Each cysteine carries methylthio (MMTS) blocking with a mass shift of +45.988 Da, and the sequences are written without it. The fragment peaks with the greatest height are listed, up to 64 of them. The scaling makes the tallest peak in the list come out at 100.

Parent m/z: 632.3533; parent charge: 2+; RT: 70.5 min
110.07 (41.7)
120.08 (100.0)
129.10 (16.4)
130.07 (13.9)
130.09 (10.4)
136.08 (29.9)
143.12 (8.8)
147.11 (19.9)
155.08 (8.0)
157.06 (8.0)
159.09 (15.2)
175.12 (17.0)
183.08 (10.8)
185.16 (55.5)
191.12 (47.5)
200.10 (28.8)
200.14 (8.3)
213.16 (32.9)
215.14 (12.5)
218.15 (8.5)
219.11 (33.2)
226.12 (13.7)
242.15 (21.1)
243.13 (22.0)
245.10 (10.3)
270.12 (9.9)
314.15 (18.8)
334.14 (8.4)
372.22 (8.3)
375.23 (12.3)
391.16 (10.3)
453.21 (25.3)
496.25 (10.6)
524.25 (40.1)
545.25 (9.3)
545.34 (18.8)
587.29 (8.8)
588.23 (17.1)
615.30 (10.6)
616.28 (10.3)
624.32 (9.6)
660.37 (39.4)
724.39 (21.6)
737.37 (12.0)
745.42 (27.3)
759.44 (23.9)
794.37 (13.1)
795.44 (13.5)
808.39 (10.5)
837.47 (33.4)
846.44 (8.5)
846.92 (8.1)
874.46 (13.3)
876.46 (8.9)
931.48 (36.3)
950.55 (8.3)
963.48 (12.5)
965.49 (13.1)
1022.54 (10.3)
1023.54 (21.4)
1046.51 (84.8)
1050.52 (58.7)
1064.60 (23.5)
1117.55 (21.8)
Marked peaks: 837.47 is y7, 136.08 is imm Y, 200.10 is b2, 1064.60 is y9, 724.39 is y6, 147.11 is y1, 314.15 is b3, 129.10 is y1-H2O, 183.08 is b2-NH3, 130.09 is y1-NH3, 950.55 is y8
Proposed peptide: AQNILATYELK
How sure: 99%
PTMs: none | Elemental formula: C57H94N14O18 | Calculated mass: 1262.6871 Da | Error: +3.9 ppm | Intensity explained: 16% | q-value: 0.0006 | Protein: Poly [ADP-ribose] polymerase (Parp14, F1LZ05) | Residues: 554-564 | Species: Rattus norvegicus | Stretches of unproven order: A1-Q2, A6-L10

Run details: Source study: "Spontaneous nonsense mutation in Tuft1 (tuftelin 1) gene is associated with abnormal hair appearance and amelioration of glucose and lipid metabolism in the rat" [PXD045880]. Source species: Rattus norvegicus. The sample: strain: BXH6 recombinant inbred; material: liver; genotype: wild type. Protease: trypsin. Peptides were fragmented with HCD and the spectra were recorded on Orbitrap Exploris 480.